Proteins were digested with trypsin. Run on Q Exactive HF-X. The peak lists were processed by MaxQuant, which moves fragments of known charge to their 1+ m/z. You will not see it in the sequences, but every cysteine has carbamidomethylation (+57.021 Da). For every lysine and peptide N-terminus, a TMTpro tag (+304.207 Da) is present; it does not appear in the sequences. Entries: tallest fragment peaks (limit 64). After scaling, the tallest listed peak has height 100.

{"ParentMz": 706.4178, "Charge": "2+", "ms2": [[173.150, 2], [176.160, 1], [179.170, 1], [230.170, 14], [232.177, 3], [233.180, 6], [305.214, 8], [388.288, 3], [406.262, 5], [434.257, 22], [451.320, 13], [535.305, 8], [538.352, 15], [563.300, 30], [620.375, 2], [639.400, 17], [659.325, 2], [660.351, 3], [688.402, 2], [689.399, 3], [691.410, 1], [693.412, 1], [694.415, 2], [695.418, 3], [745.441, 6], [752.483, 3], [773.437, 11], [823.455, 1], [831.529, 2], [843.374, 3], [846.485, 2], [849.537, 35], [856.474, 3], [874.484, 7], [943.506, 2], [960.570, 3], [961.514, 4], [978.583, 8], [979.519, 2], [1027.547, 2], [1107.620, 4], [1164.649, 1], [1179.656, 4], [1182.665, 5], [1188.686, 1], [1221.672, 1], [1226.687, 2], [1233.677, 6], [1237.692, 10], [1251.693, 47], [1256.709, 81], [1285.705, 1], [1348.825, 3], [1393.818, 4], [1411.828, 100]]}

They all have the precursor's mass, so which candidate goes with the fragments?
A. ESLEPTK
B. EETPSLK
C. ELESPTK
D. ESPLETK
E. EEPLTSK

E

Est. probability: 99%
Peak identities: 451.320 (y(1)); 538.352 (y(2)); 639.400 (y(3)); 752.483 (y(4)); 849.537 (y(5)); 978.583 (y(6)); 434.257 (b(1)); 563.300 (b(2)); 660.351 (b(3)); 773.437 (b(4)); 874.484 (b(5)); 961.514 (b(6)); 831.529 (y(5)-18); 960.570 (y(6)-18); 856.474 (b(5)-18); 943.506 (b(6)-18); 406.262 (a(1)); 535.305 (a(2)); 745.441 (a(4)); 846.485 (a(5)); 1411.828 (parent); 305.214 (whole tag)